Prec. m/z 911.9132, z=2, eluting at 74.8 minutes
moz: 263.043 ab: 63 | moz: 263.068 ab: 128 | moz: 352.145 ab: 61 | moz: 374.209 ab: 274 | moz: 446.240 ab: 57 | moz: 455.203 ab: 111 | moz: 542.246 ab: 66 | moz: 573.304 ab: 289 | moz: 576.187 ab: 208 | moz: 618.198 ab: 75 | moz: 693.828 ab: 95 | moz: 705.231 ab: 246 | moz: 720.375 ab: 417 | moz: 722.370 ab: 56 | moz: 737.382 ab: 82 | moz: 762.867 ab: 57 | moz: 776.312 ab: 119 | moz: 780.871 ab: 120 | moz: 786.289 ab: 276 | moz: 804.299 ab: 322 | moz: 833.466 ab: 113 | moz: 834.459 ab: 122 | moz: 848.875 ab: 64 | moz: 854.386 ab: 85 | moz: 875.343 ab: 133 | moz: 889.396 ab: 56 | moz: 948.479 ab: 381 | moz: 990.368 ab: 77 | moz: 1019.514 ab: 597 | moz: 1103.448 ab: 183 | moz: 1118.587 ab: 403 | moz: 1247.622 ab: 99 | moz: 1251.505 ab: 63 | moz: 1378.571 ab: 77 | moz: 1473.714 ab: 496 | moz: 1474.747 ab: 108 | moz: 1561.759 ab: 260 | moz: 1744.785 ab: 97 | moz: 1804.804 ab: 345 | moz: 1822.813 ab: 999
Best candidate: DM(ox)SPEEVADLFQAAQR
Estimated probability: 99%
PTMs: oxidation on M2 | Chemical formula: C76H119N21O29S | Calculated mass: 1821.8203 Da | Bond coverage: 12 of 15 | Taxon: Bos taurus | Observed mass: 1821.812 Da | Residues the ladder does not order: P4-E5, A14-R16
Peak assignments:
- 1822.813: parent+
- 1019.514: y9+
- 1473.714: y13+
- 720.375: y6+
- 1118.587: y10+
- 948.479: y8+
- 804.299: b7+
- 573.304: y5+
- 786.289: b7-H2O+
- 374.209: y3+
- 705.231: b6+
- 576.187: b5+
- 1103.448: b10+
- 875.343: b8+
- 263.068: b2+
- 780.871: y14++
- 833.466: y7+
- 1247.622: y11+
- 854.386: y15++
- 1378.571: b12+
- 990.368: b9+

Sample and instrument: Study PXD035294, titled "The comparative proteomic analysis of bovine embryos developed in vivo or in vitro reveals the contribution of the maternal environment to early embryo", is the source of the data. The sample was obtained from Bos taurus. The study compares the proteome of bovine embryos developed in vivo (recovered from superovulated, inseminated donors) with embryos produced in vitro, to assess the maternal contribution to early development. Pools of 4 grade-1 embryos at five stages (4-6 cell, 8-12 cell, morula, compact morula, blastocyst) were analysed by label-free quantitative nanoLC-MS/MS, with 3-4 pools per origin and stage. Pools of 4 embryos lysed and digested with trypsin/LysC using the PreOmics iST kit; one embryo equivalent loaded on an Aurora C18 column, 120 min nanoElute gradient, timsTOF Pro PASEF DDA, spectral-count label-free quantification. Conditions of this sample: material: pool of 4 embryos; time: 4-6 cell stage. Digestion was done with trypsin. The instrument was timsTOF.